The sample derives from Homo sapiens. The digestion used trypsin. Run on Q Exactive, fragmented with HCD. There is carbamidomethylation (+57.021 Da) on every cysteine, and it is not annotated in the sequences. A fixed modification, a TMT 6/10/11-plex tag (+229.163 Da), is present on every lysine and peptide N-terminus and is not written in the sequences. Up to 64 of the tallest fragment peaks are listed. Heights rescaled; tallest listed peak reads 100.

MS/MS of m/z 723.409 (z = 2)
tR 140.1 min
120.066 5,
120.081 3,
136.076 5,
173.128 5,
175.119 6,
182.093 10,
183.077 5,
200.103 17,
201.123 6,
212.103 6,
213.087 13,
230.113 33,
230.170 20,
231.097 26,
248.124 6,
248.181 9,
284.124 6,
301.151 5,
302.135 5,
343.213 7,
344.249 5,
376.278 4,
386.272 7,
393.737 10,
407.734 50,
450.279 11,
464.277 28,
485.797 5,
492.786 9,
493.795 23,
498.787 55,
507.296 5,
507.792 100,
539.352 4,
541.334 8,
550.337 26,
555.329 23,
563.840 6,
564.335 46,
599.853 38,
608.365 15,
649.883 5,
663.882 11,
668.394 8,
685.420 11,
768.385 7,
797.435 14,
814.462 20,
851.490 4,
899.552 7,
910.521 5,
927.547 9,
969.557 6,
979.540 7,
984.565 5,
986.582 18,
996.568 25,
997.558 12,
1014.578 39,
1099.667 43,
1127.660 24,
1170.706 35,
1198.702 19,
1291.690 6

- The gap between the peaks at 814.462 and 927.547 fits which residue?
  That is a gap of 113.085, so it matches leucine or isoleucine (L/I) (residue mass 113.084).

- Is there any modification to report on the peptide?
  No.

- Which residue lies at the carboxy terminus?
  Threonine, written T.

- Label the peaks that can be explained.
  120.07 [y1] | 173.13 [LS-CO internal] | 200.10 [AQ internal] | 201.12 [LS internal] | 230.11 [y2-H2O] | 230.17 [tag ion] | 231.10 [y2-NH3] | 248.12 [y2] | 301.15 [y3-H2O] | 302.14 [y3-NH3] | 386.27 [b1] | 407.73 [b5++] | 464.28 [b6++] | 498.79 [b7-H2O++] | 507.79 [b7++] | 539.35 [b3-NH3] | 555.33 [b8-H2O++] | 564.34 [b8++] | 599.85 [b9++] | 663.88 [b10++] | 668.39 [b4-NH3] | 685.42 [b4] | 797.44 [b5-NH3] | 814.46 [b5] | 899.55 [a6] | 910.52 [b6-NH3] | 927.55 [b6] | 986.58 [a7] | 996.57 [b7-H2O] | 997.56 [b7-NH3] | 1014.58 [b7] | 1099.67 [a8] | 1127.66 [b8] | 1170.71 [a9] | 1198.70 [b9]

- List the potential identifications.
  RGLEELSLAQT
Match confidence: 99%

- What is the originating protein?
  H(+)/Cl(-) exchange transporter 7 (CLCN7, P51798), residues 795 to 805.

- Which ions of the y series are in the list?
  y1 and y2.